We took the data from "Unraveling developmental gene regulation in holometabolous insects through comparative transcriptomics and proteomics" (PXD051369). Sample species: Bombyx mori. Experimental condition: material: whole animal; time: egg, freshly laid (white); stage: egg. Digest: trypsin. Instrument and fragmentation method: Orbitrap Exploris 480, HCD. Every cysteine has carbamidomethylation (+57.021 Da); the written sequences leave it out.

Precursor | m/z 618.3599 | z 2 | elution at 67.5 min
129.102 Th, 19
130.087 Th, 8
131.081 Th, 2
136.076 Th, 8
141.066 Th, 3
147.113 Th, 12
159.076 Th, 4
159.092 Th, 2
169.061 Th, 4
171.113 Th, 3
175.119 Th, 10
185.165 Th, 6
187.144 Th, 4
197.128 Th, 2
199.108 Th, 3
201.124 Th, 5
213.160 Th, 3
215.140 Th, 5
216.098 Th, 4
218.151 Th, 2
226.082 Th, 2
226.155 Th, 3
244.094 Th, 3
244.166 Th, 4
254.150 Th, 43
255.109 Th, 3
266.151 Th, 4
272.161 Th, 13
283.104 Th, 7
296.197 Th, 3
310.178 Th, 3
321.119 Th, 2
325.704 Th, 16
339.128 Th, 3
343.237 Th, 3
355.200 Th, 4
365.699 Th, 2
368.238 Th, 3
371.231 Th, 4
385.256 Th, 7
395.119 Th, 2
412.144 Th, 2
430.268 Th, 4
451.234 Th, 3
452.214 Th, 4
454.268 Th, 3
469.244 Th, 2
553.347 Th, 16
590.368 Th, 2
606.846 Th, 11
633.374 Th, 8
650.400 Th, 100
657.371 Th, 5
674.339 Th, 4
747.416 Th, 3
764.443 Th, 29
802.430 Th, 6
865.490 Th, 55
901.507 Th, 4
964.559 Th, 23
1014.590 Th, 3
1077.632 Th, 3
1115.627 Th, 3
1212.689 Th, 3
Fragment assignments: 175.119 = y1 | 385.256 = y3 | 553.347 = y5 | 650.400 = y6 | 325.704 = y6^2 | 764.443 = y7 | 865.490 = y8 | 964.559 = y9 | 159.076 = b2 | 272.161 = b3 | 371.231 = b4 | 633.374 = y6-NH3 | 747.416 = y7-NH3 | 141.066 = b2-H2O | 254.150 = b3-H2O | 454.268 = b5-H2O | 131.081 = a2 | 244.166 = a3 | 343.237 = a4 | 185.165 = int. IV-CO | 187.144 = int. TI-CO | 197.128 = int. TI-H2O | 201.124 = int. VT | 213.160 = int. IV | 215.140 = int. TI | 216.098 = int. TN | 266.151 = int. PPA
Top candidate: GTIVTNPPAPIR (prob. 99%)
Formula: C55H94N16O16 | Monoisotopic mass: 1234.7034 Da | Mass error: +1.5 ppm | Explained intensity: 70% | Source protein: carnitine O-palmitoyltransferase (101737109, A0A8R2AIX3) | Position in protein: 503-514